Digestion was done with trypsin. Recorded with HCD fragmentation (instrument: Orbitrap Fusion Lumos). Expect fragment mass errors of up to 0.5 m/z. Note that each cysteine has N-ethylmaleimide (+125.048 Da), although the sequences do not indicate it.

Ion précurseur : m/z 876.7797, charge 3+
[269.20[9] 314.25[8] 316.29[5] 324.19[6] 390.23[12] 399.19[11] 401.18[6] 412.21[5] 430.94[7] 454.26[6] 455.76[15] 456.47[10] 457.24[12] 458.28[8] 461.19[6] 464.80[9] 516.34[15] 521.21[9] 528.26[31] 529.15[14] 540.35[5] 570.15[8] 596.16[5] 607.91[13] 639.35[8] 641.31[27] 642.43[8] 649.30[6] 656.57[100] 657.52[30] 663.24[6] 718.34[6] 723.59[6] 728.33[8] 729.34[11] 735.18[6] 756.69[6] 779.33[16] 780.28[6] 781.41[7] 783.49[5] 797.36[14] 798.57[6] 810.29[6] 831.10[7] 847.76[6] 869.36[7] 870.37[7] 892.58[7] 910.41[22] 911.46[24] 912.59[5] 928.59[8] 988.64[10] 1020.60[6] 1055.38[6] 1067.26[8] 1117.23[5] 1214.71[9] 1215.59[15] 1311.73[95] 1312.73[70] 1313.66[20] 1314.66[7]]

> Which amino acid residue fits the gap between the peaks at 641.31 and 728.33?
Subtraction gives 87.02, which matches the residue mass of serine (S) (87.03).

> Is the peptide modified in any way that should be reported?
Negative.

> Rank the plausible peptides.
{"CLDAISSLLYLPPEQQTDDLLR": "99%"}

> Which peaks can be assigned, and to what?
* 656.57 = y11(2+)
* 1311.73 = y11
* 1312.73 = y11 iso1
* 528.26 = b4
* 641.31 = b5
* 911.46 = b8-17
* 910.41 = b8-18
* 516.34 = y4
* 797.36 = b7-18
* 529.15 = b4 iso1
* 607.91 = y10(2+)
* 457.24 = b3
* 988.64 = y8
* 1214.71 = y10
* 464.80 = b8(2+)
* 314.25 = a2
* 642.43 = b5 iso1
* 728.33 = b6
* 928.59 = b8
* 430.94 = y7(2+)
* 756.69 = b13(2+)
* 324.19 = b2-18
* 912.59 = b8-17 iso1
* 316.29 = y5(2+)

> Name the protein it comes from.
26S proteasome non-ATPase regulatory subunit 5 (PSMD5, Q16401, Homo sapiens), residues 361 to 382.

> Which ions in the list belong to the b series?
b3, b4, b5, b6, b8 and b13.